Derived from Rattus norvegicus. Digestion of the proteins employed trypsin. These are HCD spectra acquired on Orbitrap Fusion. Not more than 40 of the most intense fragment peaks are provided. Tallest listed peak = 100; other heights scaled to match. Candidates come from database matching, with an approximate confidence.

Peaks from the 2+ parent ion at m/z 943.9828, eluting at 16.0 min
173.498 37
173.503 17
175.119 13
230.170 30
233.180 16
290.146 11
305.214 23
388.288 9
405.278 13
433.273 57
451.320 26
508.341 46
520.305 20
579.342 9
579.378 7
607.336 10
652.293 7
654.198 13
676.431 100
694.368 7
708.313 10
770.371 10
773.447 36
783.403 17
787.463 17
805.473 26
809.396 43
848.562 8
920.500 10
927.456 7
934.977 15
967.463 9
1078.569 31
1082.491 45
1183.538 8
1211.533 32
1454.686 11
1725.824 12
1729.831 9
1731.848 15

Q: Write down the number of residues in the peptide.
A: 13 residues long.

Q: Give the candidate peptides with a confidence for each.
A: [+304.2071]-QSSSDGTDEPAGK[+304.2071] 0.99

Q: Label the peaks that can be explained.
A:
- tag ion, 305.214
- a1, 405.278
- b1, 433.273
- y1, 451.320
- y2, 508.341
- b2, 520.305
- a3, 579.342
- y3, 579.378
- b3, 607.336
- y4, 676.431
- b4, 694.368
- y5-H2O, 787.463
- y5, 805.473
- b5, 809.396
- y6, 920.500
- precursor-H2O^2+, 934.977
- b7, 967.463
- y8, 1078.569
- b8, 1082.491
- a9, 1183.538
- b9, 1211.533
- y12, 1454.686

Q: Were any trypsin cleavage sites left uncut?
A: There are none.

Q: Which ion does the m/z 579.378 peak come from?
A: The peak at m/z 579.378 belongs to y3, i.e. the last 3 residues (AGK), charge 1+.